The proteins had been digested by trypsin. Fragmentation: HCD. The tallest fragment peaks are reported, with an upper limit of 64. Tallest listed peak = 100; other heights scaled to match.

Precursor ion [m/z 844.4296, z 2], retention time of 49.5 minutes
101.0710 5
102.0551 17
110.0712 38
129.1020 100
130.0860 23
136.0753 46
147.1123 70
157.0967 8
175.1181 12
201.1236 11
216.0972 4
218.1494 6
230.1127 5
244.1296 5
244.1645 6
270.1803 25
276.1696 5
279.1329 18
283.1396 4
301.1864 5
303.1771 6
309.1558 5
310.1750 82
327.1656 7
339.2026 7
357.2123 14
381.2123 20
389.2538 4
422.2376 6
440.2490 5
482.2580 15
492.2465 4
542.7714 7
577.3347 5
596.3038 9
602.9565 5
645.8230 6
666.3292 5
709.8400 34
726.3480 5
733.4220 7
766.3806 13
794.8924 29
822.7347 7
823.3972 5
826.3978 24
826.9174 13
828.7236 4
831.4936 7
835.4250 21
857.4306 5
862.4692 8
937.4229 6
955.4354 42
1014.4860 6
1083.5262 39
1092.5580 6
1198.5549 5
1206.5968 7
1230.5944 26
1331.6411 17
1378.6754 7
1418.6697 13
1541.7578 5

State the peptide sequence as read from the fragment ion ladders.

Neutral mass 1686.845 Da (precursor m/z 844.4296, 2+).

Start at 19.018 (water plus a proton) and follow the y series from the C-terminus:
y1 147.1123: +128.0945 = K
y2 310.1750: +163.0627 = Y
y3 381.2123: +71.0373 = A
y4 482.2580: +101.0457 = T
y5 596.3038: +114.0458 = N
y7 826.3978: +230.0940 = possibly E + T, or M + V (order not shown)
y8 955.4354: +129.0376 = E
y9 1083.5262: +128.0908 = K
y10 1230.5944: +147.0682 = F
y11 1331.6411: +101.0467 = T
y12 1418.6697: +87.0286 = S
The whole peptide (MH+) lies 269.18 above the last y ion, matching possibly L/I + R (order not shown)

b ions in order from the N-terminus, measured from a proton (1.007):
b? 157.0967: +156.0894 = possibly R, or G + V (order not shown)
b? 270.1803: +113.0836 = L/I
b? 357.2123: +87.0320 = S
b? 733.4220: +376.2097 = residues not identified by this step
b? 862.4692: +129.0472 = E
b? 1092.5580: +230.0888 = possibly E + T (order not shown)
b? 1206.5968: +114.0388 = N
b? 1378.6754: +172.0786 = possibly A + T (order not shown)
b? 1541.7578: +163.0824 = Y
What is left from the last b ion to MH+ less water: 128.08 = K

Result: [156.0894 Da]LSTFKE[230.0888 Da]NTAYK, incomplete where a mass is shown. L stands for leucine or isoleucine, which have the same mass.

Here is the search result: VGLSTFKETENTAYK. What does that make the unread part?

The gap of 156.0894 is VG, calculated 156.090.
The gap of 230.0888 is TE, calculated 230.090.
Calculated mass 1686.846 Da; observed 1686.845 Da.

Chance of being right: 99%
Marked peaks: y1 147.1123; y2 310.1750; y3 381.2123; y4 482.2580; y5 596.3038; y7 826.3978; y8 955.4354; y9 1083.5262; y10 1230.5944; y11 1331.6411; y11(2+) 666.3292; y12 1418.6697; y12(2+) 709.8400; y13(2+) 766.3806; y14(2+) 794.8924; b2 157.0967; b3 270.1803; b4 357.2123; b7 733.4220; b8 862.4692; b10 1092.5580; b11 1206.5968; b13 1378.6754; b14 1541.7578; y1-NH3 130.0860; y8-H2O 937.4229; b4-H2O 339.2026; b5-H2O 440.2490; a2 129.1020; parent-H2O(2+) 835.4250; internal LS 201.1236; internal NT 216.0972; internal FK 276.1696; immonium E 102.0551; immonium Y 136.0753